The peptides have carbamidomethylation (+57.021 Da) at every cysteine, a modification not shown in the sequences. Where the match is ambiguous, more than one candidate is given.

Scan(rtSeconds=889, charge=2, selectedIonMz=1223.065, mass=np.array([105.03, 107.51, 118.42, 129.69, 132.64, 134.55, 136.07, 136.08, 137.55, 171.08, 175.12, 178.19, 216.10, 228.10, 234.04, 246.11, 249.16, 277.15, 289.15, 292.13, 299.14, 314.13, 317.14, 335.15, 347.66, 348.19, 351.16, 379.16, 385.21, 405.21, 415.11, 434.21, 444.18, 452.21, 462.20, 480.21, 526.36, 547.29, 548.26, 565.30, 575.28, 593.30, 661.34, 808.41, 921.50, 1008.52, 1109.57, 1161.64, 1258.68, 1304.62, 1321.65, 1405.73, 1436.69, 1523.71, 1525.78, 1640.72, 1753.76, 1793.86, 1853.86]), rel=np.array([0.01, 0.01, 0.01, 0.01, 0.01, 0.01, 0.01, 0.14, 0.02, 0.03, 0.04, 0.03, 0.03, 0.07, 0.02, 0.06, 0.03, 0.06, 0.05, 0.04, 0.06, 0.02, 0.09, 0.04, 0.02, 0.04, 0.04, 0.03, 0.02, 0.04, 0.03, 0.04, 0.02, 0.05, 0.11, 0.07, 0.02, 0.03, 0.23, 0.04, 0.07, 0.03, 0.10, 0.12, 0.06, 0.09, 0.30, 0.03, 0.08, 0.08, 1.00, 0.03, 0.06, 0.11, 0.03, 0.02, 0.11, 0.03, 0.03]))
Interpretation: TSGAYLVDDSDPDTSLFINVCR
Confidence in the match: near certain
PTMs: only the fixed ones
Formula: C104H161N27O39S
Share of listed intensity explained: 86%
Neutral mass: 2444.115 Da
Stretches of unproven order: T1-G3, P12-D13
Fragment assignments: 1321.65 [y11]; 1109.57 [y9]; 548.26 [y4]; 136.08 [imm Y]; 808.41 [y6]; 462.20 [b5-H2O]; 1753.76 [y15]; 1523.71 [y13]; 661.34 [y5]; 317.14 [b4]; 1008.52 [y8]; 1304.62 [y11-NH3]; 228.10 [b3-H2O]; 575.28 [b6-H2O]; 480.21 [b5]; 299.14 [b4-H2O]; 921.50 [y7]; 277.15 [YL internal]; 246.11 [b3]; 1436.69 [y12]; 289.15 [a4]; 452.21 [a5]; 292.13 [GAY internal]; 565.30 [a6]; 175.12 [y1]; 335.15 [y2]; 405.21 [GAYL internal]; 434.21 [y3]; 348.19 [AYL internal]; 593.30 [b6]; 379.16 [SGAY internal]; 216.10 [SGA internal]; 249.16 [YL-CO internal]; 171.08 [b2-H2O]; 314.13 [PDT internal]

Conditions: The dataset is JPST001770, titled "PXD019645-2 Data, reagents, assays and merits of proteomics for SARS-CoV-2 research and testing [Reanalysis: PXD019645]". Protease: trypsin. Acquisition was done on Orbitrap Fusion Lumos.